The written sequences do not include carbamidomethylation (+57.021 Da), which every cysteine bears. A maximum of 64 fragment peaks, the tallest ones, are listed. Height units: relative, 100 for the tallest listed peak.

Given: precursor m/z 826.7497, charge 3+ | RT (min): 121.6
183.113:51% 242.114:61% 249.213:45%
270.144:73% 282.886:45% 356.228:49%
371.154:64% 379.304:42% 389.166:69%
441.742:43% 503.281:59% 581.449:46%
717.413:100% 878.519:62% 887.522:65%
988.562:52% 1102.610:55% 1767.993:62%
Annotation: 503.281 [y4], 717.413 [y6 +TL], 887.522 [y8 +GL], 988.562 [y9 +T], 1102.610 [y10 +N], 389.166 [b4], 356.228 [y3-H2O], 242.114 [b3-H2O], 371.154 [b4-H2O]
Best hit: SATEVLDNFGVNENTGLTLEQVK (90%)
PTMs: none | Calculated monoisotopic mass: 2477.2286 Da | Mass error: -0.5 ppm | Intensity explained: 55% | Source protein: Calcium-transporting ATPase (ATP2A3, A0A671TVP8) | Protein positions: 8-30

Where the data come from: This one is from Sparus aurata. The sample: material: skin mucus; treatment: hypoxia. Proteins were proteolysed with trypsin. The instrument used was Q Exactive.